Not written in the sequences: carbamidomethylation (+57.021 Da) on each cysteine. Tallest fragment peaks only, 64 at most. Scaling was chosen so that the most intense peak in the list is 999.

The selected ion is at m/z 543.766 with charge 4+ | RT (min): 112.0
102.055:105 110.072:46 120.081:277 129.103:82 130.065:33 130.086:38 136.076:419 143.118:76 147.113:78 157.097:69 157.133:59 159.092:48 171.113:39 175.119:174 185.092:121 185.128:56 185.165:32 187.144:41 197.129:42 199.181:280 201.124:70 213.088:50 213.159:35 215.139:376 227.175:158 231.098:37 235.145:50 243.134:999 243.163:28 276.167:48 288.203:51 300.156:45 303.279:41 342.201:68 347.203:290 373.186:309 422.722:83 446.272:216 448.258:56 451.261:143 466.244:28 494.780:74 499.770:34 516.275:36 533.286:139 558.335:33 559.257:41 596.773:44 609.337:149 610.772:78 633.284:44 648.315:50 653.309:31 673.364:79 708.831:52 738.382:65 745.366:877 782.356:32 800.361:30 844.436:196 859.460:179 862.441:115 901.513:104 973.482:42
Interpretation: IADPEHDHTGFLTEYVATR (prob. 99%)
Mods: none | Formula: C96H142N26O32 | Theoretical neutral mass: 2171.0283 Da | Share of listed intensity explained: 27% | From protein: Mitogen-activated protein kinase 3 (MAPK3, P27361) | Location: 190-208 | Taxon: Homo sapiens | Observed mass: 2171.035 Da
Peak labels: y1+ +R (175.119); y2+ +T (276.167); y3+ +A (347.203); y4+ +V (446.272); y5+ +Y (609.337); y6+ +E (738.382); b2+ +IA (185.128); b3+ +D (300.156); b11++ (610.772); b14++ +LTE (782.356); b13-H2O++ (708.831); a2+ (157.133); immonium E (102.055); immonium H (110.072); immonium F (120.081); immonium Y (136.076)
Looks chimeric with: LEVPDMNIR, charge 2, m/z 543.79; its peaks: b2+ (243.134); y2+ (288.203); b3+ (342.201); y4+ (533.286); y5+ (648.315); y6+ (745.366); y7+ (844.436); y8+ (973.482)

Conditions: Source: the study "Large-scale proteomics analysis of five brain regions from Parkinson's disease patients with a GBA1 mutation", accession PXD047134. The sample under study is from Homo sapiens. Sample details: material: brain tissue; clinical group: control. Peptides were generated by digestion with trypsin. The fragmentation method was HCD, and the measurements were made on Q Exactive HF.